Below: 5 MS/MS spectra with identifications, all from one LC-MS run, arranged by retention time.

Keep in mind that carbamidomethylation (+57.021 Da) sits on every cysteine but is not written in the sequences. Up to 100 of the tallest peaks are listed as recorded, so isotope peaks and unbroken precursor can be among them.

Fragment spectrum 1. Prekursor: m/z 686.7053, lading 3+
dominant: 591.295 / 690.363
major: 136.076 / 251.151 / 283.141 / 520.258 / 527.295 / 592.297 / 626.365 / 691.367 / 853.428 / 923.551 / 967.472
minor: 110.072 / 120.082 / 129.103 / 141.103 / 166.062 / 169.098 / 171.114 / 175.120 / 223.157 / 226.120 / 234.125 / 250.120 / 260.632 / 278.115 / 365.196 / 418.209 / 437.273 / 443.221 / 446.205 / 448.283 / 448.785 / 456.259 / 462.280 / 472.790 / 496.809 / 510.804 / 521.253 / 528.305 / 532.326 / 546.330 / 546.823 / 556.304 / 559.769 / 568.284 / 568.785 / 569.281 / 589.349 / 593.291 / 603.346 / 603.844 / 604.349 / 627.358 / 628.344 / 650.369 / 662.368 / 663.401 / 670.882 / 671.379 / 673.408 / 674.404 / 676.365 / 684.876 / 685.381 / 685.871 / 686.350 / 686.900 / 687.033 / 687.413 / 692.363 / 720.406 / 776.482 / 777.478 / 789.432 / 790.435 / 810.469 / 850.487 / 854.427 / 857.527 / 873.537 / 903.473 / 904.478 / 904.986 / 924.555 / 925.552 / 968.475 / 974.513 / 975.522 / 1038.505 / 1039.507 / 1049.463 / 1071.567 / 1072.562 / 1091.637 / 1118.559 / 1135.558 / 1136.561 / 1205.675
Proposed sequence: LHNKLGLFPANYVAPM(+15.99)TR
Assignment confidence: 99%
Also possible: none
Bond coverage: 12 of 17
Protein match: GRB2-related adapter protein 2 (GRAP2, O75791)
Position in protein: 313-330
Observed mass: 2057.094 Da
Order not fixed by the main ion series: L1-H2, K4-G6, P15-T17
Peaks accounted for: 110.072: imm(H) | 120.082: imm(F) | 136.076: imm(Y) | 141.103: internal PA-CO | 169.098: internal PA | 171.114: internal LG | 175.120: y1 | 223.157: a2 | 250.120: internal NY-CO | 251.151: b2 | 260.632: y4^2 | 278.115: internal NY | 283.141: internal PAN | 365.196: b3 | 418.209: y7-H2O^2 | 446.205: internal PANY | 456.259: y4-CH4SO | 462.280: b8^2 | 510.804: b9^2 | 520.258: y4 | 527.295: y5-CH4SO | 546.330: b10^2 | 559.769: y10-NH3^2 | 568.284: y10^2 | 568.785: y10^2 13C | 569.281: y10^2 13C2 | 589.349: b5-NH3 | 591.295: y5 | 592.297: y5 13C | 603.346: b11^2 | 603.844: b11^2 13C | 604.349: b11^2 13C2 | 626.365: y6-CH4SO | 663.401: b6 | 676.365: b12-NH3^2 | 684.876: b12^2 | 685.381: b12^2 13C | 690.363: y6 | 691.367: y6 13C | 776.482: b7 | 777.478: b7 13C | 789.432: y7-CH4SO | 790.435: y7-CH4SO 13C | 853.428: y7 | 854.427: y7 13C | 903.473: y8-CH4SO | 904.478: y8-CH4SO 13C | 923.551: b8 | 924.555: b8 13C | 925.552: b8 13C2 | 967.472: y8 | 968.475: y8 13C | 974.513: y9-CH4SO | 975.522: y9-CH4SO 13C | 1038.505: y9 | 1039.507: y9 13C | 1071.567: y10-CH4SO | 1072.562: y10-CH4SO 13C | 1091.637: b10 | 1135.558: y10 | 1136.561: y10 13C | 1205.675: b11

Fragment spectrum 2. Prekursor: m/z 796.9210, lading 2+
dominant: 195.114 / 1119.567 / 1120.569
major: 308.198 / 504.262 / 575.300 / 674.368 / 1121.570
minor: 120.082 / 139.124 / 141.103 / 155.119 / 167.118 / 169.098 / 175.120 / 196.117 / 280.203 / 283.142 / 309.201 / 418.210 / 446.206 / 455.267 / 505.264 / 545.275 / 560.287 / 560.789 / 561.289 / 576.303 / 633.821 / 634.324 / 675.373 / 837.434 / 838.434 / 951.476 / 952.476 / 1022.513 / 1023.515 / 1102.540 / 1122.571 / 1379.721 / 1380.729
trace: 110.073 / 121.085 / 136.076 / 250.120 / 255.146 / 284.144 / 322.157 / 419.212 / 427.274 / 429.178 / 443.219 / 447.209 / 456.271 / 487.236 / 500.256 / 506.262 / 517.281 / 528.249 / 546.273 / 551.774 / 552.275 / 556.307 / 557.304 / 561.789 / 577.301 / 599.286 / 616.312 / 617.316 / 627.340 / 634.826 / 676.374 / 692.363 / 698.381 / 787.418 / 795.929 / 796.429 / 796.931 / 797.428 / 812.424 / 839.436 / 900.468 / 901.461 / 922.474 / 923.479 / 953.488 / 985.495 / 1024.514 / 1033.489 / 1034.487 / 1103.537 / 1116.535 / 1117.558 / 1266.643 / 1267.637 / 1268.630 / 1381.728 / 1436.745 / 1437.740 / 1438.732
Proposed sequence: (+43.01)-LGLFPANYVAPMTR
Assignment confidence: 99%
Also possible: none
Bond coverage: 11 of 13
Protein match: GRB2-related adapter protein 2 (GRAP2, O75791)
Position in protein: 317-330
Observed mass: 1591.827 Da
Order not fixed by the main ion series: P11-T13
Peaks accounted for: 120.082: imm(F) | 121.085: imm(F) 13C | 136.076: imm(Y) | 141.103: internal PA-CO | 169.098: internal PA | 175.120: y1 | 283.142: internal PAN | 284.144: internal PAN 13C | 446.206: internal PANY | 447.209: internal PANY 13C | 487.236: y4-NH3 | 504.262: y4 | 505.264: y4 13C | 545.275: internal PANYV | 546.273: internal PANYV 13C | 551.774: y10-NH3^2 | 552.275: y10-NH3^2 13C | 560.287: y10^2 | 560.789: y10^2 13C | 561.289: y10^2 13C2 | 561.789: y10^2 13C3 | 575.300: y5 | 576.303: y5 13C | 577.301: y5 13C2 | 616.312: internal PANYVA | 617.316: internal PANYVA 13C | 633.821: y11^2 | 634.324: y11^2 13C | 634.826: y11^2 13C2 | 674.368: y6 | 675.373: y6 13C | 676.374: y6 13C2 | 837.434: y7 | 838.434: y7 13C | 839.436: y7 13C2 | 951.476: y8 | 952.476: y8 13C | 953.488: y8 13C2 | 1022.513: y9 | 1023.515: y9 13C | 1024.514: y9 13C2 | 1102.540: y10-NH3 | 1103.537: y10-NH3 13C | 1119.567: y10 | 1120.569: y10 13C | 1121.570: y10 13C2 | 1122.571: y10 13C3 | 1266.643: y11 | 1267.637: y11 13C | 1268.630: y11 13C2 | 1379.721: y12 | 1380.729: y12 13C | 1381.728: y12 13C2 | 1436.745: y13 | 1437.740: y13 13C | 1438.732: y13 13C2

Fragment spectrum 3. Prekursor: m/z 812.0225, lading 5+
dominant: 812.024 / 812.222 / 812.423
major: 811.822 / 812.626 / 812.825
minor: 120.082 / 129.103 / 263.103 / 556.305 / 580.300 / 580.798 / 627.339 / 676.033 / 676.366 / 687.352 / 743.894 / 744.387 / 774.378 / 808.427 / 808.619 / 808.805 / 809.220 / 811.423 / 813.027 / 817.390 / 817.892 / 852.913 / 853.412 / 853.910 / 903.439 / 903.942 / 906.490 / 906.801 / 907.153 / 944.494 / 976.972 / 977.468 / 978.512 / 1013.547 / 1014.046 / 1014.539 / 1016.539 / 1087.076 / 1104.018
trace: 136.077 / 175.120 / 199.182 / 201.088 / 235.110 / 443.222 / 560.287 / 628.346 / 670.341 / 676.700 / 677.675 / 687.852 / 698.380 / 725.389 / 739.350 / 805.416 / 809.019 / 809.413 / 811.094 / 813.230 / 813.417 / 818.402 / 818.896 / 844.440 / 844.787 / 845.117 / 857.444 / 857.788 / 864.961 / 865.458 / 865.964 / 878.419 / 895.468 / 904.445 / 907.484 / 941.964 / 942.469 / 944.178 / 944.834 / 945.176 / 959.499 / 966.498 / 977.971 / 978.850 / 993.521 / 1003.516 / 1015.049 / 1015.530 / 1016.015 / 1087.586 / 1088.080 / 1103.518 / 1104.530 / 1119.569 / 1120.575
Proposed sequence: VMRDNKGNYFLWTEKFPSLNKLVDYYRTNSISR via the M+1 peak
Assignment confidence: 90%
Also possible: none
Bond coverage: 10 of 32
Protein match: GRB2-related adapter protein 2 (GRAP2, O75791)
Position in protein: 107-139
Observed mass: 4055.076 Da (M+1 peak)
Order not fixed by the main ion series: V1-F10, T13-K15, P17-L19, N20-K21, V23-D24, Y25-S32
Peaks accounted for: 120.082: imm(F) | 136.077: imm(Y) | 175.120: y1 | 580.300: y9^2 | 580.798: y9^2 13C | 676.033: y17^3 | 676.366: y17^3 13C | 676.700: y17^3 13C2 | 687.352: y11^2 | 687.852: y11^2 13C | 743.894: y12^2 | 808.427: precursor-NH3^5 | 811.822: precursor^5 | 812.024: precursor^5 13C | 812.222: precursor^5 13C2 | 812.423: precursor^5 13C3 | 844.440: y21^3 | 864.961: y14^2 | 865.458: y14^2 13C | 865.964: y14^2 13C2 | 906.490: y22^3 | 941.964: b15^2 | 942.469: b15^2 13C | 944.178: y23^3 | 978.512: y8-H2O | 1013.547: y17^2 | 1014.046: y17^2 13C | 1014.539: y17^2 13C2 | 1015.049: y17^2 13C3 | 1087.076: y18^2 | 1087.586: y18^2 13C | 1088.080: y18^2 13C2

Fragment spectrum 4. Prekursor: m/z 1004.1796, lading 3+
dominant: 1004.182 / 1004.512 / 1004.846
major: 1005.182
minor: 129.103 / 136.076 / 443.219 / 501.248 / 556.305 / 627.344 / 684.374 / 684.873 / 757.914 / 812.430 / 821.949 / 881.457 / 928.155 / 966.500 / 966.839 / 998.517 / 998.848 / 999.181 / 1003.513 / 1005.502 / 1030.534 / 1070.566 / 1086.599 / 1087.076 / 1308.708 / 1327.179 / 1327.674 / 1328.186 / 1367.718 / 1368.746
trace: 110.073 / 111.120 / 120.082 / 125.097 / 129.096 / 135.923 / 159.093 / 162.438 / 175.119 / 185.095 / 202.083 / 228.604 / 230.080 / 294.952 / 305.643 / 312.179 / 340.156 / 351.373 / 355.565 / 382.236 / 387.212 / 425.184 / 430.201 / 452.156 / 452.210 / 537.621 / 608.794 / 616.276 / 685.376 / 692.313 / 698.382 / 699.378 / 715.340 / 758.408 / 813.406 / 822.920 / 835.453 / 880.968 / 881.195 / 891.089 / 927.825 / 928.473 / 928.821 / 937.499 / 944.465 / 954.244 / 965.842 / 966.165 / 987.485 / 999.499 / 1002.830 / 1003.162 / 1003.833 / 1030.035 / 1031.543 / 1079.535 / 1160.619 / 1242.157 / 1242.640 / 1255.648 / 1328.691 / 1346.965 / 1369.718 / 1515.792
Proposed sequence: DNKGNYFLWTEKFPSLNKLVDYYR
Assignment confidence: 99%
Also possible: none
Bond coverage: 14 of 23
Protein match: GRB2-related adapter protein 2 (GRAP2, O75791)
Position in protein: 110-133
Observed mass: 3009.517 Da
Order not fixed by the main ion series: G4-Y6, W9-E11, P14-L16, N17-L19
Peaks accounted for: 120.082: imm(F) | 136.076: imm(Y) | 159.093: imm(W) | 175.119: y1 | 202.083: a2 | 230.080: b2 | 340.156: b3-H2O | 425.184: internal NYF | 501.248: y3 | 616.276: y4 | 627.344: y10-NH3^2 | 684.374: y11^2 | 684.873: y11^2 13C | 685.376: y11^2 13C2 | 692.313: b6 | 715.340: y5 | 757.914: y12^2 | 813.406: b13-H2O^2 | 821.949: y13^2 | 927.825: y22^3 | 928.473: y15-NH3^2 | 965.842: y23^3 | 998.517: precursor-NH3^3 | 998.848: precursor-NH3^3 13C | 999.181: precursor-NH3^3 13C2 | 1004.182: precursor^3 | 1004.512: precursor^3 13C | 1004.846: precursor^3 13C2 | 1005.182: precursor^3 13C3 | 1030.035: y16^2 | 1030.534: y16^2 13C | 1070.566: y8 | 1086.599: y17^2 | 1255.648: b21^2 | 1327.179: y21^2 | 1327.674: y21^2 13C | 1328.186: y21^2 13C2 | 1328.691: y21^2 13C3 | 1367.718: y11

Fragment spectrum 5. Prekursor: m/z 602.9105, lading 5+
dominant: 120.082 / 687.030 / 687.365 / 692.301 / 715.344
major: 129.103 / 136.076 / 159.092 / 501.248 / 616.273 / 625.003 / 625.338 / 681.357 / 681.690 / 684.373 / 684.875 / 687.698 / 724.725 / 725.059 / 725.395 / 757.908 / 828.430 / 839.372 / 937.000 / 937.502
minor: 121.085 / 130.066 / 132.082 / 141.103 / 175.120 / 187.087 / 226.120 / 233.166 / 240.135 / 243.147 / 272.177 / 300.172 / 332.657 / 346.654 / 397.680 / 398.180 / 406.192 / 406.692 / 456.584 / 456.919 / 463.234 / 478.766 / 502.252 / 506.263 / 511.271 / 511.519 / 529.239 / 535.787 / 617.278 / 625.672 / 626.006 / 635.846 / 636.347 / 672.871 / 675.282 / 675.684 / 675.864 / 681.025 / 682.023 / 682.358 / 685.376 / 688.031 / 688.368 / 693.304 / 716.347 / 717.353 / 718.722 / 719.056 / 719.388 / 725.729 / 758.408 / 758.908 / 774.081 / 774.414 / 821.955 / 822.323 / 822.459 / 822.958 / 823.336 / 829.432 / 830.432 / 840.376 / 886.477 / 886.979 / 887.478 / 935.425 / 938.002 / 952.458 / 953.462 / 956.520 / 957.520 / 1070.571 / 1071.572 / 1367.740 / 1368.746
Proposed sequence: DNKGNYFLWTEKFPSLNKLVDYYR
Assignment confidence: 99%
Also possible: none
Bond coverage: 17 of 23
Protein match: GRB2-related adapter protein 2 (GRAP2, O75791)
Position in protein: 110-133
Observed mass: 3009.516 Da
Order not fixed by the main ion series: D1-N5, S15-L16
Peaks accounted for: 120.082: imm(F) | 121.085: imm(F) 13C | 136.076: imm(Y) | 159.092: imm(W) | 175.120: y1 | 243.147: internal NK | 272.177: internal LW-CO | 300.172: internal LW | 346.654: b6^2 | 456.584: y11^3 | 456.919: y11^3 13C | 463.234: internal KGNY | 478.766: y7^2 | 501.248: y3 | 502.252: y3 13C | 506.263: internal TEKF | 529.239: b5 | 535.787: y8^2 | 616.273: y4 | 617.278: y4 13C | 625.003: y15^3 | 625.338: y15^3 13C | 625.672: y15^3 13C2 | 626.006: y15^3 13C3 | 635.846: y10^2 | 636.347: y10^2 13C | 675.282: b6-NH3 | 675.864: y11-NH3^2 | 684.373: y11^2 | 684.875: y11^2 13C | 685.376: y11^2 13C2 | 687.030: y16^3 | 687.365: y16^3 13C | 687.698: y16^3 13C2 | 688.031: y16^3 13C3 | 692.301: b6 | 693.304: b6 13C | 715.344: y5 | 716.347: y5 13C | 717.353: y5 13C2 | 724.725: y17^3 | 725.059: y17^3 13C | 725.395: y17^3 13C2 | 725.729: y17^3 13C3 | 757.908: y12^2 | 758.408: y12^2 13C | 758.908: y12^2 13C2 | 821.955: y13^2 | 822.459: y13^2 13C | 822.958: y13^2 13C2 | 828.430: y6 | 829.432: y6 13C | 830.432: y6 13C2 | 839.372: b7 | 840.376: b7 13C | 886.477: y14^2 | 886.979: y14^2 13C | 887.478: y14^2 13C2 | 935.425: b8-NH3 | 937.000: y15^2 | 937.502: y15^2 13C | 938.002: y15^2 13C2 | 952.458: b8 | 953.462: b8 13C | 956.520: y7 | 957.520: y7 13C | 1070.571: y8 | 1071.572: y8 13C | 1367.740: y11 | 1368.746: y11 13C

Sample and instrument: The sample analysed here came from Homo sapiens. The protein sample was treated with trypsin for digestion. Fragmentation type: HCD.